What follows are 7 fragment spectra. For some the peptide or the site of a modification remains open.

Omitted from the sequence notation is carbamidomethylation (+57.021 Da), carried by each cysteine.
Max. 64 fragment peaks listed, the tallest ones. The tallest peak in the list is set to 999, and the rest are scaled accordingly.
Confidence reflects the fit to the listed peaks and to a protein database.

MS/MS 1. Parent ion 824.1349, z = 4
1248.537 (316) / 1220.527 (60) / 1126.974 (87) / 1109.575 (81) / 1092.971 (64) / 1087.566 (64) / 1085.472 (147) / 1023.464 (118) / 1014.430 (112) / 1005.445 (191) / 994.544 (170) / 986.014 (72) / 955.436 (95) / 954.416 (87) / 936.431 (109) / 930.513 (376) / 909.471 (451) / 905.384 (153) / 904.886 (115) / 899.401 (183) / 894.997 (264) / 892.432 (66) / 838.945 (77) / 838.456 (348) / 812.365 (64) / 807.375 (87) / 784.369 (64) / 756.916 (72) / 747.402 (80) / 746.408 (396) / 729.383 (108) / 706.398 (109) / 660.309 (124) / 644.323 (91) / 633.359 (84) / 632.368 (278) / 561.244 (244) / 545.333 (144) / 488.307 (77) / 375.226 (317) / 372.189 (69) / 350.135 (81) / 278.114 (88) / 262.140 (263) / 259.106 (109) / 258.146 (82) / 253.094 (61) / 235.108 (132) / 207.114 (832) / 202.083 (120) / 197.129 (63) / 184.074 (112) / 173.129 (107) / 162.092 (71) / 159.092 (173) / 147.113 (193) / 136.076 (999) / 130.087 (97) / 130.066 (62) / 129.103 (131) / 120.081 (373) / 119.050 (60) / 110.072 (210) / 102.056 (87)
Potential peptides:
  SFDSPLHDWYPPGHGDVFESLYNSGILDK at M+1 (almost certain)
Chemical formula: C152H210N36O47
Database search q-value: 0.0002
Organism: Neurospora crassa
Order not shown by the fragments: S1-F2, S4-H7, P11-D16, F18-E19, S20-L21
Peak assignments:
m/z 136.076: immonium Y
m/z 207.114: a2
m/z 909.471: y8
m/z 746.408: y7
m/z 120.081: immonium F
m/z 375.226: y3
m/z 1248.537: b10
m/z 632.368: y6
m/z 262.140: y2
m/z 561.244: int(PPGHGD)
m/z 110.072: immonium H
m/z 147.113: y1
m/z 899.401: b8
m/z 159.092: immonium W
m/z 905.384: b16²⁺ iso1
m/z 1085.472: b9
m/z 545.333: y5
m/z 235.108: b2
m/z 129.103: y1-H2O
m/z 202.083: int(NS)
m/z 904.886: b16²⁺
m/z 184.074: int(NS-H2O)
m/z 259.106: int(NSG)
m/z 729.383: y7-NH3
m/z 130.087: y1-NH3
m/z 278.114: int(YN)
m/z 1126.974: b20-H2O²⁺
m/z 954.416: b17²⁺
m/z 102.056: immonium E
m/z 258.146: int(SGI)
m/z 350.135: b3
m/z 1109.575: y10
m/z 488.307: y4
m/z 372.189: int(NSGI)
m/z 892.432: y8-NH3
m/z 784.369: b7
m/z 253.094: int(HD)

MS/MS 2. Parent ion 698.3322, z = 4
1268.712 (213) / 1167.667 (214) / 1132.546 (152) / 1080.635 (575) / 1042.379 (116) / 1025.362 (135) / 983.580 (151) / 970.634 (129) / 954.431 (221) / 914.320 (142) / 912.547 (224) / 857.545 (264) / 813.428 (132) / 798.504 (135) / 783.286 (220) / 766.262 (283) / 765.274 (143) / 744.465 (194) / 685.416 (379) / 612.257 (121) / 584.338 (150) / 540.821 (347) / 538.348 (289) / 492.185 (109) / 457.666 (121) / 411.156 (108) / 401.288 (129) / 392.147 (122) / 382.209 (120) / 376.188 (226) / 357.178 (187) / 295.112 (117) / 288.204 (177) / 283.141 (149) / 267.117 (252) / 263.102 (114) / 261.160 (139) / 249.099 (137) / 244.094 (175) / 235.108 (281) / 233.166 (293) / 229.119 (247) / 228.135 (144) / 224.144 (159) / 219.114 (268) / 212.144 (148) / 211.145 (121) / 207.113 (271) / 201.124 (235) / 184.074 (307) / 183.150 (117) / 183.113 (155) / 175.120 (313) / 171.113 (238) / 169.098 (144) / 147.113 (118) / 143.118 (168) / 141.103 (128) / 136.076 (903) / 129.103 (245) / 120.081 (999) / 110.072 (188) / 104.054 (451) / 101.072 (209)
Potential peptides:
  QHQDCNMQIAYMTSPANLFHILR at M+2 (almost certain)
Chemical formula: C120H186N36O35S3
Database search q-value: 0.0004
Organism: Neurospora crassa
Order not shown by the fragments: Q1-N6, I9-M12
Peak assignments:
m/z 120.081: immonium F
m/z 136.076: immonium Y
m/z 1080.635: y9
m/z 104.054: immonium M
m/z 685.416: y5
m/z 540.821: y9²⁺
m/z 175.120: y1
m/z 233.166: int(LF-CO)
m/z 538.348: y4
m/z 766.262: b6-NH3
m/z 235.108: int(AY)
m/z 207.113: int(AY-CO)
m/z 267.117: int(YM-CO)
m/z 912.547: y7
m/z 783.286: b6
m/z 1167.667: y10
m/z 1268.712: y11
m/z 101.072: a1
m/z 110.072: immonium H
m/z 357.178: int(TSPA)
m/z 288.204: y2
m/z 244.094: int(QD)
m/z 983.580: y8
m/z 584.338: y10²⁺
m/z 283.141: int(PAN)
m/z 169.098: int(PA)
m/z 228.135: int(NL)
m/z 765.274: b6-H2O
m/z 914.320: b7
m/z 261.160: int(LF)
m/z 249.099: b2-NH3
m/z 798.504: y6
m/z 1025.362: b8-NH3
m/z 401.288: y3
m/z 141.103: int(PA-CO)
m/z 392.147: b6²⁺
m/z 457.666: b7²⁺
m/z 295.112: int(YM)
m/z 1042.379: b8
m/z 492.185: b4-NH3

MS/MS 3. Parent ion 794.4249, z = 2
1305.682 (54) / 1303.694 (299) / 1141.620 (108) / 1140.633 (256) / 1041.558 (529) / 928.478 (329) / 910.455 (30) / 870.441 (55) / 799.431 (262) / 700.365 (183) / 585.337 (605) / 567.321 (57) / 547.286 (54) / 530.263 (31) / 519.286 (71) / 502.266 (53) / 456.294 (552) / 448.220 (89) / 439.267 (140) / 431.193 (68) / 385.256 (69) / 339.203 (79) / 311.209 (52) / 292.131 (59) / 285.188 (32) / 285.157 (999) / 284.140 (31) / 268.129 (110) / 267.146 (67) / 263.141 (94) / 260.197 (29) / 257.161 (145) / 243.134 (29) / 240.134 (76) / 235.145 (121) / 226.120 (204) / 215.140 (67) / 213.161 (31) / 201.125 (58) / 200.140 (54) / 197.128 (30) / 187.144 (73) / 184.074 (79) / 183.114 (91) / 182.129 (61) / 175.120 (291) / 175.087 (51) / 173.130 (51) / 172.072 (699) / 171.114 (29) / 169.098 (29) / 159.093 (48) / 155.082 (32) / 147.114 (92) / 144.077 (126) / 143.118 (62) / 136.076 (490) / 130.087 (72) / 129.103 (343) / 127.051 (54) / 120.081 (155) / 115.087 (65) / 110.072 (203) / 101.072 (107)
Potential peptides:
  NGIYVIQ[Deamidated]VDEPALR (almost certain)
Chemical formula: C71H114N18O23
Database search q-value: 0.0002
Organism: Neurospora crassa
Order not shown by the fragments: N1-G2, P11-L13
Peak assignments:
m/z 285.157: b3
m/z 172.072: b2
m/z 585.337: y5
m/z 456.294: y4
m/z 1041.558: y9
m/z 136.076: immonium Y
m/z 928.478: y8
m/z 1303.694: y11
m/z 175.120: y1
m/z 799.431: y7
m/z 1140.633: y10
m/z 700.365: y6
m/z 257.161: a3
m/z 439.267: y4-NH3
m/z 144.077: a2
m/z 235.145: int(YV-CO)
m/z 268.129: b3-NH3
m/z 263.141: int(YV)
m/z 448.220: b4
m/z 431.193: b4-NH3
m/z 267.146: b3-H2O
m/z 215.140: int(IQ[Deamidated]-CO)
m/z 143.118: int(GI-CO)
m/z 567.321: y5-H2O
m/z 547.286: b5
m/z 530.263: b5-NH3
m/z 213.161: int(VI)
m/z 910.455: y8-H2O
m/z 171.114: int(GI)
m/z 169.098: int(PA)
m/z 243.134: int(IQ[Deamidated])

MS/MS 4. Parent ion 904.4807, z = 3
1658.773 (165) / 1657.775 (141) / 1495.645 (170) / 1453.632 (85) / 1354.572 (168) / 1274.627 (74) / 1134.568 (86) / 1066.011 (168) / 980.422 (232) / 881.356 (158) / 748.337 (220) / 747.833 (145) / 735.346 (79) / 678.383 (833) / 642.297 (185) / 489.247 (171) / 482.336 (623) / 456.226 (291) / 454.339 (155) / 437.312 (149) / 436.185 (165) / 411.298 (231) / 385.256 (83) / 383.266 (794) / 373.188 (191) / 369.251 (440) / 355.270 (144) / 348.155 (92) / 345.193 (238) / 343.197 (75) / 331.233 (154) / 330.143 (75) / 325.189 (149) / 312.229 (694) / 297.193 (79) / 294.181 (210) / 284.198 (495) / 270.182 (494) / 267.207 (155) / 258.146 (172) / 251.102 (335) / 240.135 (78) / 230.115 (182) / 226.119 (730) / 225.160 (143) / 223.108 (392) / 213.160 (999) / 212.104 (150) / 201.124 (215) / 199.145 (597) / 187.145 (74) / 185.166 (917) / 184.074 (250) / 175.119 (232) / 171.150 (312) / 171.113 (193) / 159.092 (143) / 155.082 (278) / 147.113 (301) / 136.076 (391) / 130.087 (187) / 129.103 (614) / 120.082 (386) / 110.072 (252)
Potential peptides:
  VVLVAVPGAFTPTCQQ[Deamidated]QHVPSYLAK (less likely)
  VVLVAVPGAFTPTCQQQ[Deamidated]HVPSYLAK (less likely)
  VVLVAVPGAFTPTCQ[Deamidated]QQHVPSYLAK (less likely)
  VVLVAVPGAFTPTCQQQHVPSYLAK at M+1 (less likely)
Organism: Neurospora crassa
Peak assignments (best match):
m/z 678.383: y6
m/z 383.266: int(VLVA)
m/z 226.119: int(PGA)
m/z 312.229: b3
m/z 482.336: b5
m/z 129.103: y1-H2O
m/z 199.145: b2
m/z 284.198: int(LVA)
m/z 270.182: int(VAV)
m/z 136.076: immonium Y
m/z 120.082: immonium F
m/z 171.150: a2
m/z 147.113: y1
m/z 110.072: immonium H
m/z 411.298: b4
m/z 201.124: y2-NH3
m/z 373.188: int(PGAF)
m/z 130.087: y1-NH3
m/z 1066.011: y19²⁺
m/z 1658.773: y14 iso1
m/z 454.339: a5
m/z 331.233: y3
m/z 325.189: int(AVPG)
m/z 1657.775: y14
m/z 348.155: int(PSY)
m/z 330.143: int(PSY-H2O)
m/z 1274.627: b24-NH3²⁺

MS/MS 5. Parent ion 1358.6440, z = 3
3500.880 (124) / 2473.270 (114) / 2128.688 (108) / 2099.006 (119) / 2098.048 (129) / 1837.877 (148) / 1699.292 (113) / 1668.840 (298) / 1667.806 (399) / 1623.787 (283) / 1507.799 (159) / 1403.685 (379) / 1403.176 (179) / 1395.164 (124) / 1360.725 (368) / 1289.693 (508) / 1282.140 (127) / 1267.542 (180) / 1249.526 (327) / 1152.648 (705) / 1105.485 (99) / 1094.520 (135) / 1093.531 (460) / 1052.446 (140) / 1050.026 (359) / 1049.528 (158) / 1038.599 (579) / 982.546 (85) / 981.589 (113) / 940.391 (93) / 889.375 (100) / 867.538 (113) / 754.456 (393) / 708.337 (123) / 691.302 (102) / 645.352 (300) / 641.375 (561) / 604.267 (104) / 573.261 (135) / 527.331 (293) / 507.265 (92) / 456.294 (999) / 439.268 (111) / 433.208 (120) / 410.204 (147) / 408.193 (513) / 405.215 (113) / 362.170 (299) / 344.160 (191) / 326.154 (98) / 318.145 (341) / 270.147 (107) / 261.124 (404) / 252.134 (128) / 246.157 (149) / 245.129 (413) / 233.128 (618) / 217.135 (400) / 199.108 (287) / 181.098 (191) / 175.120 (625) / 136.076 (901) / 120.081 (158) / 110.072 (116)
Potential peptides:
  YPTAGTSSSAESQPFYVN[Deamidated]SPYGICFAHNGNLINAPALR at M+1 (more likely than not)
  YPTAGTSSSAESQPFYVNSPYGICFAHNGNLINAPALR at M+2 (less likely)
A deamidated peptide is hard to tell from a heavier isotope of the unmodified one.
Organism: Neurospora crassa
Peak assignments (best match):
m/z 456.294: y4
m/z 136.076: immonium Y
m/z 1152.648: y11
m/z 175.120: y1
m/z 233.128: a2
m/z 1038.599: y10
m/z 641.375: y6
m/z 408.193: int(PFY)
m/z 1289.693: y12
m/z 245.129: int(PF)
m/z 261.124: b2
m/z 217.135: int(PF-CO)
m/z 754.456: y7
m/z 1403.685: y25²⁺
m/z 1360.725: y13
m/z 1050.026: y19²⁺ iso1
m/z 318.145: int(PYG)
m/z 1249.526: b13-H2O
m/z 645.352: y12²⁺
m/z 362.170: b3
m/z 527.331: y5
m/z 199.108: int(PT)
m/z 181.098: int(PT-H2O)
m/z 344.160: b3-H2O
m/z 1267.542: b13
m/z 1507.799: y14
m/z 1049.528: y19²⁺
m/z 120.081: immonium F
m/z 410.204: int(FYV)
m/z 1052.446: b11
m/z 573.261: b6-H2O
m/z 2098.048: y19
m/z 1395.164: y25-NH3²⁺
m/z 433.208: b4
m/z 110.072: immonium H
m/z 867.538: y8
m/z 981.589: y9
m/z 405.215: a4
m/z 439.268: y4-NH3

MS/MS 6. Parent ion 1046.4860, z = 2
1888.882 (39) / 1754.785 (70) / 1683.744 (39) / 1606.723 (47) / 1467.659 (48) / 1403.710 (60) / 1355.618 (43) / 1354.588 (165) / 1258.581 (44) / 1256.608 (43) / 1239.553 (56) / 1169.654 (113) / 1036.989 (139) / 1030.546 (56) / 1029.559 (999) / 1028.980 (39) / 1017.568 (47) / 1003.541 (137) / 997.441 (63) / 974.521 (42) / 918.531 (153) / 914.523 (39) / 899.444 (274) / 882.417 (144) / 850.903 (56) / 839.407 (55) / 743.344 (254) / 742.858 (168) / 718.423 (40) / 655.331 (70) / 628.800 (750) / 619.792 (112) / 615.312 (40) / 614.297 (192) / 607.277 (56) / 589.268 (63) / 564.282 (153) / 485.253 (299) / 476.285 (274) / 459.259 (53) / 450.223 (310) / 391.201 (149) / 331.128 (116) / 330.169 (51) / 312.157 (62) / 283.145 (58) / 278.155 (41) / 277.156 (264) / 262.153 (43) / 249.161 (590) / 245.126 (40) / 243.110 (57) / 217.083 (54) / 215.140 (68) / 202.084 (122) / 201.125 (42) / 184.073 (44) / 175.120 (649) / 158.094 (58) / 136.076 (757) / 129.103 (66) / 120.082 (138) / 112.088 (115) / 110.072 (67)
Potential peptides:
  YINSELDELDREEFYR at M+1 (almost certain)
Chemical formula: C92H135N23O33
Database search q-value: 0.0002
Organism: Neurospora crassa
Order not shown by the fragments: Y1-I2, S4-E5, L6-D7, L9-D10, F14-Y15
Peak assignments:
m/z 136.076: immonium Y
m/z 628.800: y9²⁺
m/z 175.120: y1
m/z 249.161: a2
m/z 485.253: y3
m/z 899.444: y6
m/z 277.156: b2
m/z 743.344: y5
m/z 614.297: y4
m/z 742.858: y11²⁺
m/z 1354.588: y10-NH3
m/z 564.282: y8²⁺
m/z 391.201: b3
m/z 882.417: y6-NH3
m/z 1036.989: prec-H2O²⁺
m/z 120.082: immonium F
m/z 202.084: int(NS)
m/z 331.128: int(NSE)
m/z 112.088: immonium R-NH3
m/z 619.792: y9-H2O²⁺
m/z 997.441: y7-NH3
m/z 589.268: b5-H2O
m/z 312.157: int(SEL-H2O)
m/z 158.094: y1-NH3
m/z 607.277: b5
m/z 850.903: y13²⁺
m/z 217.083: int(SE)
m/z 330.169: int(SEL)
m/z 1606.723: b13
m/z 184.073: int(NS-H2O)
m/z 1256.608: y9
m/z 1683.744: y13-NH3

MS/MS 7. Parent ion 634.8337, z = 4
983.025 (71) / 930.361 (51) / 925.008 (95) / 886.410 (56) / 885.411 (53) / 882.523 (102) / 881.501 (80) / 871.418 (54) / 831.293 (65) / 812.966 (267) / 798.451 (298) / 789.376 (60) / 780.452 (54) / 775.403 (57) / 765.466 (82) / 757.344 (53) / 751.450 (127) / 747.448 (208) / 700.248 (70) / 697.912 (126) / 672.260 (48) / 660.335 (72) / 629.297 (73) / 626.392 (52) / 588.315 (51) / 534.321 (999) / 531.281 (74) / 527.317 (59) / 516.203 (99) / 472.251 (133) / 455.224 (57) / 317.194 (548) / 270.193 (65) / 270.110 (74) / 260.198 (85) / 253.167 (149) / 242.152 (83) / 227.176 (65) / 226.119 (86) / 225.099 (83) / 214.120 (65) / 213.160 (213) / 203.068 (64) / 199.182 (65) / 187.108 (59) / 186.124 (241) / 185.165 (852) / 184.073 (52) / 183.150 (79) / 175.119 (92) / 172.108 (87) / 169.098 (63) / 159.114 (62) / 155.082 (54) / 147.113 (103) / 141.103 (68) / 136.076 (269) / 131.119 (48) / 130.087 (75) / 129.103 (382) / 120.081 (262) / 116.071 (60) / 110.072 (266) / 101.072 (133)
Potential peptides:
  LVSDGTDSHMVLVDLRPIGVDGAR[Methyl] (less likely)
  LVSDGTDSHMVLVDLRPIGVD[Methyl]GAR (less likely)
The fragments leave the site open.
Peak assignments (best match):
m/z 534.321: y10²⁺
m/z 185.165: a2
m/z 317.194: y3
m/z 798.451: y8
m/z 812.966: y15²⁺
m/z 110.072: immonium H
m/z 213.160: b2
m/z 747.448: y14²⁺
m/z 697.912: y13²⁺
m/z 925.008: y17²⁺
m/z 172.108: y1-NH3
m/z 225.099: int(SH)
m/z 881.501: y16²⁺
m/z 270.193: int(LR)
m/z 203.068: int(SD)
m/z 169.098: int(VS-H2O)
m/z 159.114: int(VS-CO)
m/z 187.108: int(VS)
m/z 775.403: y22³⁺
m/z 757.344: b8-H2O
m/z 588.315: y6

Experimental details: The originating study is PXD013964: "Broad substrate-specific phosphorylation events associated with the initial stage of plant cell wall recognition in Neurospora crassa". The sample is from Neurospora crassa. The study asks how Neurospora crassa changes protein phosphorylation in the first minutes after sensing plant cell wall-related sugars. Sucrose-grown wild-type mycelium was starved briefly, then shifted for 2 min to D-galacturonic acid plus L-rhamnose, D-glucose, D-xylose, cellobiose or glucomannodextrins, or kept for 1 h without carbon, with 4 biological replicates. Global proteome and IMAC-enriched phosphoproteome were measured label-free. Sample conditions: strain: FGSC 2489; genotype: wild type; medium: Vogel's salts, pre-grown on 2% sucrose; treatment: D-xylose; dose: 2 mM; time: 2 minute. Cleavage enzyme: trypsin. Run on Q Exactive.